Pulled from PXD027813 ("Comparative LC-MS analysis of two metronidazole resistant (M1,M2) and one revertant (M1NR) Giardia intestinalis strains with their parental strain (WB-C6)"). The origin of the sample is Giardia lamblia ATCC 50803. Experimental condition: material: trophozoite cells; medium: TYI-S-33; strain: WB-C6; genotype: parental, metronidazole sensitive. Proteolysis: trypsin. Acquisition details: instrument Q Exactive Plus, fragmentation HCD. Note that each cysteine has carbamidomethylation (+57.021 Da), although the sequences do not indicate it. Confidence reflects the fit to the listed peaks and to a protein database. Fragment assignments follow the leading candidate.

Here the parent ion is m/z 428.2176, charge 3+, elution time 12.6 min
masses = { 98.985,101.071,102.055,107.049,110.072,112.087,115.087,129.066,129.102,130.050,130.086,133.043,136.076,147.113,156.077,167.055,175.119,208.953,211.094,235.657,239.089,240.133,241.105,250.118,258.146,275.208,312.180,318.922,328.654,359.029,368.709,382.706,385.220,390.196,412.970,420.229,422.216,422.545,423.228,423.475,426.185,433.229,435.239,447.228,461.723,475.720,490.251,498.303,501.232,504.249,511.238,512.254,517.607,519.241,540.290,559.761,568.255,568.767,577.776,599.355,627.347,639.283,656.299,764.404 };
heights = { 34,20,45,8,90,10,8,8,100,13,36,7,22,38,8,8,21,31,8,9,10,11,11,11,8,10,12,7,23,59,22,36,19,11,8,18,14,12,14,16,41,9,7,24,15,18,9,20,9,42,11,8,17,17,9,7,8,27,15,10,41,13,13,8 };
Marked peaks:
147.113: y1
390.196: y3
519.241: y4
656.299: y5
328.654: y5++
385.220: b3
498.303: b4
627.347: b5
764.404: b6
382.706: b6++
447.228: b7++
504.249: b8++
568.767: b9++
129.102: y1-H2O
130.086: y1-NH3
258.146: y2-H2O
501.232: y4-H2O
559.761: b9-H2O++
599.355: a5
422.216: prec-H2O+++
422.545: prec-NH3+++
102.055: immonium E
110.072: immonium H
112.087: immonium R-NH3
Proposed sequence: LRDLEHENEK
Estimated confidence: 99%
Precursor error: -0.3 ppm | Share of listed intensity explained: 53% | Backbone bonds with an ion: 7 of 9 | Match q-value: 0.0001